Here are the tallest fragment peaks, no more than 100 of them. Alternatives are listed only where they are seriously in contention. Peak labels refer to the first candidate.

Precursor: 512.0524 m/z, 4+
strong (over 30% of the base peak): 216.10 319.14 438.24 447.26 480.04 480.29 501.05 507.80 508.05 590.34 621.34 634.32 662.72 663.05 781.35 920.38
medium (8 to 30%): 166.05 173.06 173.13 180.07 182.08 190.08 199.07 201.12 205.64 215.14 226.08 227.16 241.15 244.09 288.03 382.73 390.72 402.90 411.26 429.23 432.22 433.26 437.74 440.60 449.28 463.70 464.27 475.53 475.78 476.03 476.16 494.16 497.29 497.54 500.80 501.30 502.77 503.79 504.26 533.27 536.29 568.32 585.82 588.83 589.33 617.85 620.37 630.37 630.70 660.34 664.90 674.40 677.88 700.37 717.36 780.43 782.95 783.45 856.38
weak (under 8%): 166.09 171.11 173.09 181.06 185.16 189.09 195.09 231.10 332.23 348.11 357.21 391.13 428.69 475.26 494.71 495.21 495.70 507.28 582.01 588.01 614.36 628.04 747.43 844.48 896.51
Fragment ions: 475.26 -> y4 | 700.37 -> y6 +PQ | 536.29 -> y9 2+ +TRN | 585.82 -> y10 2+ +V | 621.34 -> y11 2+ +A | 677.88 -> y12 2+ +I | 782.95 -> y14 2+ +PI | 630.37 -> y17 3+ +PRA | 205.64 -> b3 2+ +RPR | 241.15 -> b4 2+ +A | 411.26 -> b11 3+ | 449.28 -> b12 3+ +N | 464.27 -> b4-NH3 | 664.90 -> b12-NH3 2+ | 507.80 -> prec-NH3 4+ | 508.05 -> prec-NH3 4+ isotope | 630.70 -> y17 3+ isotope | 783.45 -> y14 2+ isotope
ID: RPRAPIIAVTRNPQTARQ
Chance of being right: 90%
Molecular formula: C87H153N33O24
Theoretical neutral mass: 2044.1766 Da
Error: +1.9 ppm
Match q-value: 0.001
Source protein: Pyruvate kinase PKM (PKM, P14618)
Organism: Homo sapiens
Observed mass: 2044.180 Da
Residues whose order the peaks leave open: P2-R3, P5-I6, T10-R11, P13-Q14, T15-Q18
Further peaks fit a co-eluting peptide: NEM[Oxidation]TTIHY, 2+, precursor 512.72. Ions: 182.08 -> y1 | 244.09 -> b2 | 319.14 -> y2 | 391.13 -> b3 | 432.22 -> y3 | 634.32 -> y5 | 781.35 -> y6

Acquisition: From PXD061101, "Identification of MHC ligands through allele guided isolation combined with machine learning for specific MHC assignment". The sample was sourced from Homo sapiens. These peptides were analyzed without prior protease digestion. Instrument and fragmentation method: Q Exactive, HCD.